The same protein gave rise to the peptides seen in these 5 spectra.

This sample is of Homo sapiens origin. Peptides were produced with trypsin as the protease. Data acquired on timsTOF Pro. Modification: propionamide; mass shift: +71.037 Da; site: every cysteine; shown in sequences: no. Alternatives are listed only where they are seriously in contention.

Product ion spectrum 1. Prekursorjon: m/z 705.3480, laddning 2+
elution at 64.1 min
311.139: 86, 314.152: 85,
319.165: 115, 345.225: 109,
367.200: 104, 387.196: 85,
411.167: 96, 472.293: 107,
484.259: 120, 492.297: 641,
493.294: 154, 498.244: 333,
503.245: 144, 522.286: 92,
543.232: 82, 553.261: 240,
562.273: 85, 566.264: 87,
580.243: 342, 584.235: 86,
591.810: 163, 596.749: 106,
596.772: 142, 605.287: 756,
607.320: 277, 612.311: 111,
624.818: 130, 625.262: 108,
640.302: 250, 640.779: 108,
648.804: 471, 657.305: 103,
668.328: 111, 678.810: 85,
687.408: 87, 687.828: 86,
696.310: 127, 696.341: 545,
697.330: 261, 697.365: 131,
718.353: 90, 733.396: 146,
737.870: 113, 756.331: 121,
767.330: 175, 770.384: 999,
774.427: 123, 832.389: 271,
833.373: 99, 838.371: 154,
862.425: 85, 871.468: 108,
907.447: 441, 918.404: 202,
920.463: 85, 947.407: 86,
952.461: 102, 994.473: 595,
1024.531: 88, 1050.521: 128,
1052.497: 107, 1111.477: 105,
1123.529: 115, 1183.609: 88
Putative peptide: LSSQSHYDFGLR
Assignment confidence: almost certain
What each peak is: 345.225: y3, 492.297: y4, 607.320: y5, 770.384: y6, 907.447: y7, 994.473: y8, 605.287: y10^2+, 648.804: y11^2+, 503.245: b5, 640.302: b6, 918.404: b8, 553.261: y9-17^2+, 596.772: y10-17^2+, 612.311: a6, 696.341: prec-18^2+

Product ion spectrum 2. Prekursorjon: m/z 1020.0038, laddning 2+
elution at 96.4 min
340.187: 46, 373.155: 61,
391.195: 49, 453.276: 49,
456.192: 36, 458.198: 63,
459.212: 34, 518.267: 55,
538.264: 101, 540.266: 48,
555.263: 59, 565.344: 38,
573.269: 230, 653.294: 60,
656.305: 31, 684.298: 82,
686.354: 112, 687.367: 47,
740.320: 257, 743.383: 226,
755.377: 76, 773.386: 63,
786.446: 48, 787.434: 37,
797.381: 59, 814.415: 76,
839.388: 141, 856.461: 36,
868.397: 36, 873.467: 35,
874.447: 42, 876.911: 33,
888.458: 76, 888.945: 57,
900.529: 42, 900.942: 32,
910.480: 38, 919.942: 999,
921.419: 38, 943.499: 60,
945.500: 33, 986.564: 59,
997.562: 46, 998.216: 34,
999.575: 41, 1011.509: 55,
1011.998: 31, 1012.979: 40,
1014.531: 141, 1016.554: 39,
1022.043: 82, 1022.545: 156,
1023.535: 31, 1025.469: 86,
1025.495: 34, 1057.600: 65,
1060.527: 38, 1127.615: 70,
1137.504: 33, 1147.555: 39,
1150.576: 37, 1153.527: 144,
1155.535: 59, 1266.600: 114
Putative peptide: TVPAGM(+15.99)TVIQWVSDFSER
Assignment confidence: highly likely
What each peak is: 391.195: y3, 538.264: y4, 653.294: y5, 740.320: y6, 839.388: y7, 1025.469: y8, 1153.527: y9, 1266.600: y10, 919.942: y16^2+, 573.269: b6, 773.386: b8, 1014.531: b10, 555.263: b6-18, 656.305: b7-18, 755.377: b8-18, 373.155: internal-PAGM(+15.99)

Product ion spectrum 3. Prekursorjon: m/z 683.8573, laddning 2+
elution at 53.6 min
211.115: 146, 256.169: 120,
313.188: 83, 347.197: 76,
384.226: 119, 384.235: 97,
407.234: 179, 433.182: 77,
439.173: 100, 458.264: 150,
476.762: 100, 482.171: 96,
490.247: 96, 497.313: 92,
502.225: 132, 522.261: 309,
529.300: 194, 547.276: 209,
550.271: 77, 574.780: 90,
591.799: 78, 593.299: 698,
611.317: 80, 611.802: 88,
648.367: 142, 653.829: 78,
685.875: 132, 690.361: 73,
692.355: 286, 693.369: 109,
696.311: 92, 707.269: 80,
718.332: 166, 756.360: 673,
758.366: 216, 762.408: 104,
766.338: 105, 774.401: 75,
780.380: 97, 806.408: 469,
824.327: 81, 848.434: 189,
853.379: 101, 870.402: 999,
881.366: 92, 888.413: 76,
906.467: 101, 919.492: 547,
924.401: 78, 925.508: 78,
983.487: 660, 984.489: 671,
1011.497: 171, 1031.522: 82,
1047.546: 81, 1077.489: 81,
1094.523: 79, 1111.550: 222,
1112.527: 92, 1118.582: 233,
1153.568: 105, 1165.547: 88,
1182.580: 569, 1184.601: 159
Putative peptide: AIAQLNYADM(+15.99)LK
Assignment confidence: almost certain
What each peak is: 407.234: y3, 522.261: y4, 593.299: y5, 756.360: y6, 870.402: y7, 983.487: y8, 1111.550: y9, 1182.580: y10, 591.799: y10^2+, 256.169: b3, 384.226: b4, 497.313: b5, 774.401: b7, 458.264: y4-64, 529.300: y5-64, 806.408: y7-64, 853.379: y7-17, 919.492: y8-64, 1047.546: y9-64, 1094.523: y9-17, 547.276: y9-18^2+, 1118.582: y10-64, 1165.547: y10-17, 313.188: internal-IAQ, 984.489: y8 iso1

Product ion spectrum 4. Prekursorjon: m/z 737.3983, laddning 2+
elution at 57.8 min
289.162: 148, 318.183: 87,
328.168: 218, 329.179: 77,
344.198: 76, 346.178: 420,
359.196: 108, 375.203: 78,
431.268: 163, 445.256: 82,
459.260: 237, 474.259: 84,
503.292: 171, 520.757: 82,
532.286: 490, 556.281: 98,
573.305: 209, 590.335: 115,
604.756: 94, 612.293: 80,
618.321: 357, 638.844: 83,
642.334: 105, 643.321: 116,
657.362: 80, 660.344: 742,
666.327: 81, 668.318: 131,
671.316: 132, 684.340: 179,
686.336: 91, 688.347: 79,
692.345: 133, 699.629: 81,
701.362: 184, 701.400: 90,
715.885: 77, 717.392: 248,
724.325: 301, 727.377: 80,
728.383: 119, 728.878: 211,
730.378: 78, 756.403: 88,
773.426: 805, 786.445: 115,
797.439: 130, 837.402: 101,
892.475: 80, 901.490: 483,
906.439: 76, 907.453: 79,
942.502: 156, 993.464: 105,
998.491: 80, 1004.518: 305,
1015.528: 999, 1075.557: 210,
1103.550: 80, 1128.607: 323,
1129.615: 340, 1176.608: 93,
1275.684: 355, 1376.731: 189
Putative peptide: PTFLNQLQSGVNR
Assignment confidence: almost certain
What each peak is: 289.162: y2, 445.256: y4, 532.286: y5, 660.344: y6, 773.426: y7, 901.490: y8, 1015.528: y9, 1128.607: y10, 1275.684: y11, 1376.731: y12, 346.178: b3, 459.260: b4, 573.305: b5, 701.362: b6, 942.502: b8, 642.334: y6-18, 643.321: y6-17, 756.403: y7-17, 998.491: y9-17, 328.168: b3-18, 556.281: b5-17, 684.340: b6-17, 318.183: a3, 431.268: a4, 728.383: prec-18^2+, 728.878: prec-17^2+, 375.203: internal-FLN, 1129.615: y10 iso1

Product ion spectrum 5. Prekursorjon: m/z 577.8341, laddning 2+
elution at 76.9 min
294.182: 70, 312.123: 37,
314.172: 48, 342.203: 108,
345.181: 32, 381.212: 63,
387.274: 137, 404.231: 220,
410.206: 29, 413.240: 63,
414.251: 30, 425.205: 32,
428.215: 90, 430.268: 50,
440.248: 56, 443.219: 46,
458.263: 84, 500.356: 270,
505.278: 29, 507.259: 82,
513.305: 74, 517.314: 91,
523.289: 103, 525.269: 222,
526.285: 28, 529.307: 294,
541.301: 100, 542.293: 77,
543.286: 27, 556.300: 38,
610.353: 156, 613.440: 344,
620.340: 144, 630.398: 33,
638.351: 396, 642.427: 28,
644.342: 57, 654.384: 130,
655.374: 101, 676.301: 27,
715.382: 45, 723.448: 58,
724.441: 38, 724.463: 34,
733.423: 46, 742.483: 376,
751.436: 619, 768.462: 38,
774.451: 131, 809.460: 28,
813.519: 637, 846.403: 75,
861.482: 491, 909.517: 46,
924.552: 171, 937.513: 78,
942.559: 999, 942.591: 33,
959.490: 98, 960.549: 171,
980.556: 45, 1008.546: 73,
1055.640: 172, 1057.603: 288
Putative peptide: PPVSGSIIWAK
Assignment confidence: almost certain
What each peak is: 404.231: y3, 517.314: y4, 630.398: y5, 774.451: y7, 861.482: y8, 960.549: y9, 1057.603: y10, 529.307: y10^2+, 294.182: b3, 381.212: b4, 525.269: b6, 638.351: b7, 751.436: b8, 937.513: b9, 1008.546: b10, 507.259: b6-18, 620.340: b7-18, 733.423: b8-18, 610.353: a7, 909.517: a9, 980.556: a10, 428.215: internal-PVSGS, 541.301: internal-PVSGSI

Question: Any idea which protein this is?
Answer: Cytoplasmic dynein 1 heavy chain 1 (DYNC1H1, Q14204).